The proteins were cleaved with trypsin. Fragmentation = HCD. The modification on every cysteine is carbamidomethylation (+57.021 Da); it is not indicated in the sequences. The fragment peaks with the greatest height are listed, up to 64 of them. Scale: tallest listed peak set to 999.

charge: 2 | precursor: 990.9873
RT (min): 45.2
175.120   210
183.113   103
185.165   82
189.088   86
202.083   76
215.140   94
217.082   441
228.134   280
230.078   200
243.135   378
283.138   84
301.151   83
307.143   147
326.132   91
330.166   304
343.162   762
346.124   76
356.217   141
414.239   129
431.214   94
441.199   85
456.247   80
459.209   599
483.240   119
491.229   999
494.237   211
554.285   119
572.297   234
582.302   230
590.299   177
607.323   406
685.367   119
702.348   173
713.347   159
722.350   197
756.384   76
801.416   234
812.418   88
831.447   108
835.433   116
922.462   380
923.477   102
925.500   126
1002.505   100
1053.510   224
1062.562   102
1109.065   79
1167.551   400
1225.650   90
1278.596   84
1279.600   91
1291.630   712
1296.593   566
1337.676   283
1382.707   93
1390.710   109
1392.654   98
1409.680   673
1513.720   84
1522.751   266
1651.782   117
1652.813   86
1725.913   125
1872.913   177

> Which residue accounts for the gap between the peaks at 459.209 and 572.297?
Subtraction gives 113.088, which matches the residue mass of leucine or isoleucine (L/I) (113.084).

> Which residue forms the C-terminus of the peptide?
Arginine (R)

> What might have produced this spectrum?
  SEIEILENMSLDLGFDR	99%

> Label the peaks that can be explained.
175.12	y1
189.09	a2
215.14	int EI-CO
217.08	b2
243.14	int EI
330.17	b3
356.22	int IEI
431.21	a4
441.20	b4-H2O
459.21	b4
494.24	y4
554.29	b5-H2O
572.30	b5
590.30	y5-NH3
607.32	y5
722.35	y6
835.43	y7
922.46	y8
1053.51	y9
1167.55	y10
1278.60	y11-H2O
1279.60	y11-H2O iso1
1296.59	y11
1392.65	y12-NH3
1409.68	y12
1522.75	y13
1651.78	y14

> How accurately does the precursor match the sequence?
Taking 990.9828 as the calculated m/z, the error equals +4.6 ppm.

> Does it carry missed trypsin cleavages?
There are none.

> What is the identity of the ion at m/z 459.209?
The signal at m/z 459.209 corresponds to b4, namely the first 4 residues (SEIE), charge 1+.

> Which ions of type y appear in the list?
y1, y4, y5, y6, y7, y8, y9, y10, y11, y12, y13 and y14.